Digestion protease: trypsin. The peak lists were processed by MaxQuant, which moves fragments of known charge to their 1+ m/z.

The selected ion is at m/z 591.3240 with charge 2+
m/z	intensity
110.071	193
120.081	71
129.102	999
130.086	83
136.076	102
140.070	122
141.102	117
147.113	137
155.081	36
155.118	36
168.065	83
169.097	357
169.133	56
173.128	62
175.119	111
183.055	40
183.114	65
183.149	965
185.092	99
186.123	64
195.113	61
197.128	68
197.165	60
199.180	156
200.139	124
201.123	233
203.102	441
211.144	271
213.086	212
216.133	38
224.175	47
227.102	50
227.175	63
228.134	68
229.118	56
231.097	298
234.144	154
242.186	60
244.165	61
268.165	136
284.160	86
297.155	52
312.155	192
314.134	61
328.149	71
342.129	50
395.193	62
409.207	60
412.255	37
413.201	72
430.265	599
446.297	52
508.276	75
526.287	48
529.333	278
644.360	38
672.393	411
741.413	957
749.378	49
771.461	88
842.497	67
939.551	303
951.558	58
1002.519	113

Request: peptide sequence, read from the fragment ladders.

A neutral mass of 1180.633 Da follows from the precursor at m/z 591.3240 with charge 2+.

The y ions, taken from the C-terminus, build up from water plus a proton (19.018):
y1 147.113: +128.095 = K
y2 234.144: +87.031 = S
y4 430.265: +196.121 = a gap that fits P + V (order open)
y5 529.333: +99.068 = V
y6 644.360: +115.027 = D
y7 741.413: +97.053 = P
y9 951.558: +210.145 = a gap that fits L/I + P (order open)
The whole peptide (MH+) lies 230.08 above the last y ion, matching a gap that fits E + T (order open)

The b series goes from the N-terminus, and its starting value is a proton (1.007):
b2 231.097: +230.090 = a gap that fits E + T, or M + V (order open)
b3 328.149: +97.052 = P

From b 328.149, y 741.413 and the neutral mass: 113.09 = L/I

Reading, N- to C-terminus: (230.090 Da)PLPDV(196.121 Da)SK (unresolved stretches are given as masses). L = Leu or Ile.

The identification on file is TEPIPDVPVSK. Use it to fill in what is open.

230.090 = TE (calculated 230.090)
196.121 = PV (calculated 196.121)
The whole peptide comes to 1180.634 Da, against 1180.633 measured.

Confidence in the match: confident
Fragment ions:
m/z 129.102: y1-18
m/z 130.086: y1-17
m/z 147.113: y1
m/z 203.102: a2
m/z 213.086: b2-18
m/z 216.133: y2-18
m/z 231.097: b2
m/z 234.144: y2
m/z 284.160: internal-PVS
m/z 312.155: internal-PDV
m/z 328.149: b3
m/z 409.207: internal-PDVP
m/z 412.255: y4-18
m/z 430.265: y4
m/z 508.276: internal-PDVPV
m/z 529.333: y5
m/z 644.360: y6
m/z 741.413: y7
m/z 951.558: y9